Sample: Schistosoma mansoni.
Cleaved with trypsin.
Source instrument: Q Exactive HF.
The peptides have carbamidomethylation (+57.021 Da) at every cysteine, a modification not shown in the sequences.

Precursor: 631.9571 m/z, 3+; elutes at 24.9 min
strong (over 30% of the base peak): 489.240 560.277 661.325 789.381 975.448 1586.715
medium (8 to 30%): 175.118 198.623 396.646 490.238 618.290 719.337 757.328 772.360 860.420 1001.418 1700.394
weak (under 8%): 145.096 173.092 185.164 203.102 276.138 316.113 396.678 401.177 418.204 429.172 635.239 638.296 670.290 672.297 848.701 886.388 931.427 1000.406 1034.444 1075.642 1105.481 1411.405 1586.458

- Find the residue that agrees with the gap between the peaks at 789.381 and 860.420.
  Gap: 71.039 | Match: alanine (A) | Residue mass: 71.037

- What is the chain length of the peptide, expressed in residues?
  Number of residues: 17.

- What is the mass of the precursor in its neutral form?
  In daltons, 1892.849, from (m/z − 1.00728) × 3.

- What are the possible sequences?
  M(+15.99)KDVQTAEDAQTAANER, 99%

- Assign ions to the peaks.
  145.096 → int TA-CO
173.092 → int TA
175.118 → y1
276.138 → b2
316.113 → int AED
401.177 → y3-NH3
418.204 → y3
489.240 → y4
560.277 → y5
618.290 → b5
661.325 → y6
719.337 → b6
772.360 → b7-H2O
789.381 → y7
860.420 → y8
975.448 → y9
1034.444 → b9
1105.481 → b10